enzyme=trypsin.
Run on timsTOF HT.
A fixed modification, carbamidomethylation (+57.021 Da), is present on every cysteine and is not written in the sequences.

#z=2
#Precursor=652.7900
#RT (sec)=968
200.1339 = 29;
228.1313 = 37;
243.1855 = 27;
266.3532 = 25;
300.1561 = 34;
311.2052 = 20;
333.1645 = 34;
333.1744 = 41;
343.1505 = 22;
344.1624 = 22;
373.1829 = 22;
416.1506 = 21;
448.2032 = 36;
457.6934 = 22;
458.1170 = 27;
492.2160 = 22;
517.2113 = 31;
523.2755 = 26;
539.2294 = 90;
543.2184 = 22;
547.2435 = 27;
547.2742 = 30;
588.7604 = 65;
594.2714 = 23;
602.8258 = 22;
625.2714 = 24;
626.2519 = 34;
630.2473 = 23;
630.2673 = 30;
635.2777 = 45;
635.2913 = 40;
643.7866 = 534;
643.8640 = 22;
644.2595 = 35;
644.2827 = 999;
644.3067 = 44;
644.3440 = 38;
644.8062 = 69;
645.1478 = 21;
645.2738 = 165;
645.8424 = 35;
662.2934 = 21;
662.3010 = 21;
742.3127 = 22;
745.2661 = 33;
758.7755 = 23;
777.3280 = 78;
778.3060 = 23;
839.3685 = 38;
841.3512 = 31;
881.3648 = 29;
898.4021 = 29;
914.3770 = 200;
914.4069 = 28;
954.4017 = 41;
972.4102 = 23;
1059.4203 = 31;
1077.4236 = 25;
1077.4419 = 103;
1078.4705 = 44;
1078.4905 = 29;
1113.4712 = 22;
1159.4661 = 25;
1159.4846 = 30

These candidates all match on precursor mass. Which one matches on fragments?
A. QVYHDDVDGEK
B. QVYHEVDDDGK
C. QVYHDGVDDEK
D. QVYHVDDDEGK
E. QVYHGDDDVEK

A, namely QVYHDDVDGEK.

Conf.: secure, 99%
Peak labels: {"228.1313": "b2", "333.1744": "y3", "373.1829": "b3-H2O", "448.2032": "y4", "457.6934": "y8²⁺", "539.2294": "y9²⁺", "547.2742": "y5", "588.7604": "y10²⁺", "625.2714": "b5-H2O", "626.2519": "b5-NH3", "643.7866": "precursor-H2O²⁺", "644.2827": "precursor-NH3²⁺", "645.2738": "y6-NH3", "662.3010": "y6", "777.3280": "y7", "839.3685": "b7-H2O", "914.3770": "y8", "954.4017": "b8-H2O", "972.4102": "b8", "1059.4203": "y9-H2O", "1077.4419": "y9", "1159.4846": "y10-NH3"}